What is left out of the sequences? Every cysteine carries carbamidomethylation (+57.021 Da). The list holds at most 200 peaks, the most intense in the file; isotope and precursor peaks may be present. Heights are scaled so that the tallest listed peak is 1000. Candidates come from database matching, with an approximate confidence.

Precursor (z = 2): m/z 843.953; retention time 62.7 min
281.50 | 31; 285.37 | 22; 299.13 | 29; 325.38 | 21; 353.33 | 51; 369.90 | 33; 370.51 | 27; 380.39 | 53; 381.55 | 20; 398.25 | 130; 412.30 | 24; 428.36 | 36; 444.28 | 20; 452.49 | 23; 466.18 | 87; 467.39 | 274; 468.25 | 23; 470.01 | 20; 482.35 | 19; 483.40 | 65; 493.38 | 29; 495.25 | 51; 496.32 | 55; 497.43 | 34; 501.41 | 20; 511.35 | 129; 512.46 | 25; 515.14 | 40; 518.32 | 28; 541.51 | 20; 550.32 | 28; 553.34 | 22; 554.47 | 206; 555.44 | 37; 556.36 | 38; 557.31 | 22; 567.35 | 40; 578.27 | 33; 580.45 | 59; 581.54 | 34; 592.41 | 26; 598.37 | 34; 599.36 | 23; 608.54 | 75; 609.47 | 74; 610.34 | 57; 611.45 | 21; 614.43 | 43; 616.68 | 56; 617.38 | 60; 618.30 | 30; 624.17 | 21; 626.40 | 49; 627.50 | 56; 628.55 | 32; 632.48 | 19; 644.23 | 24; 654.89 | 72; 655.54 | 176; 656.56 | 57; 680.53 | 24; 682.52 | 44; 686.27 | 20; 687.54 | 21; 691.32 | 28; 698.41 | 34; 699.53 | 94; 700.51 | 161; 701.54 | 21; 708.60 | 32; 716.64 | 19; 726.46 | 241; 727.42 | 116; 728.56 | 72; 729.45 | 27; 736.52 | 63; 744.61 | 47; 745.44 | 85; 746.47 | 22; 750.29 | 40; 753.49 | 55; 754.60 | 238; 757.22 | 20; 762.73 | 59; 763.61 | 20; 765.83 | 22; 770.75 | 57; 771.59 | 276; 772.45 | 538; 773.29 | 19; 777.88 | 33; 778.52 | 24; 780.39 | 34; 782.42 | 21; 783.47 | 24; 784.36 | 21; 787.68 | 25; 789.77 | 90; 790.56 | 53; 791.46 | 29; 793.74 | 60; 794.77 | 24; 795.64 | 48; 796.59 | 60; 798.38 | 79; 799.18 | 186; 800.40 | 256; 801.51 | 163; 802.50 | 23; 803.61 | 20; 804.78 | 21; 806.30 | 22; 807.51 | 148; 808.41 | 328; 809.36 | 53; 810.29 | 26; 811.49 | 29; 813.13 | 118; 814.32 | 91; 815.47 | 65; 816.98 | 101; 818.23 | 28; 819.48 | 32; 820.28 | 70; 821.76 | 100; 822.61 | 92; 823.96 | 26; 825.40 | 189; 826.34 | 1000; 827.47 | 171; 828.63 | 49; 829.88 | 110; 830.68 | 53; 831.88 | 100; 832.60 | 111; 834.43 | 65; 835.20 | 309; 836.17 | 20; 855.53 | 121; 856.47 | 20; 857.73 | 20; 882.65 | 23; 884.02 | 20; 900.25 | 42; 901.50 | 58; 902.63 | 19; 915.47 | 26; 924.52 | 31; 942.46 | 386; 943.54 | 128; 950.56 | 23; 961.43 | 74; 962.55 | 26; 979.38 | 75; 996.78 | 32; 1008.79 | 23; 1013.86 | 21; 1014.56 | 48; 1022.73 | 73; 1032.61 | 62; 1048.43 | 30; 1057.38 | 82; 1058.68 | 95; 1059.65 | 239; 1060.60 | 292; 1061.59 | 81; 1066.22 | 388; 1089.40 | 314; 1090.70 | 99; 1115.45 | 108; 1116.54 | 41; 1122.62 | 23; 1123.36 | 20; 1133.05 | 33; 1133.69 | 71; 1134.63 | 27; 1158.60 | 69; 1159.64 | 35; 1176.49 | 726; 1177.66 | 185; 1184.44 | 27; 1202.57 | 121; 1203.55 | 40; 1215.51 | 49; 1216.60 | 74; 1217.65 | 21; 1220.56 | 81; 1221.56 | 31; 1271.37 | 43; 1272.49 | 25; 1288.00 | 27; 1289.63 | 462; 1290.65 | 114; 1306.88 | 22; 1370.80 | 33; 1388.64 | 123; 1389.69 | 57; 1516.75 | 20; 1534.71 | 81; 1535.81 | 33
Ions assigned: 467.39 [y4]; 554.47 [y5 +S]; 655.54 [y6 +T]; 726.46 [y7 +A]; 855.53 [y8 +E]; 942.46 [y9 +S]; 1089.40 [y10 +F]; 1176.49 [y11 +S]; 1289.63 [y12 +L]; 299.13 [b4]; 398.25 [b5 +V]; 511.35 [b6 +L]; 598.37 [b7 +S]; 745.44 [b8 +F]; 832.60 [b9 +S]; 961.43 [b10 +E]; 1032.61 [b11 +A]; 1133.69 [b12 +T]; 1220.56 [b13 +S]; 1534.71 [b16 +SVQ]; 924.52 [y9-H2O]; 1158.60 [y11-H2O]; 493.38 [b6-H2O]; 1014.56 [b11-H2O]; 1115.45 [b12-H2O]; 1202.57 [b13-H2O]; 1388.64 [y13 or b15-H2O]; 835.20 [precursor-H2O(2+)]; 468.25 [y4 13C]; 512.46 [b6 13C]; 555.44 [y5 13C]; 656.56 [y6 13C]; 746.47 [b8 13C]; 856.47 [y8 13C]; 962.55 [b10 13C]; 1116.54 [b12-H2O 13C]; 1134.63 [b12 13C]; 1177.66 [y11 13C]; 1203.55 [b13-H2O 13C]; 1221.56 [b13 13C]; 1290.65 [y12 13C]; 1535.81 [b16 13C]
Hits:
1. LGGAVLSFSEATSSVQK[+6.0201] - firm, 99%
Matched intensity: 33%; Bond coverage: 11 of 16; Protein's organism: Mus musculus; Measured neutral mass: 1685.891 Da

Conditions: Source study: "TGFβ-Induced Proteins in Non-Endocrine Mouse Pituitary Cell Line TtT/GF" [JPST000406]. The biological material was derived from Mus musculus. Sample details: strain: TtT/GF; material: cultured cells; silac mix: vehicle (light) and SB431542 TGFβ receptor I inhibitor (heavy); fraction: fraction 10. Enzyme: trypsin. Acquisition instrument: LTQ Orbitrap. Low-resolution MS/MS; allow 0.5 m/z on fragment masses.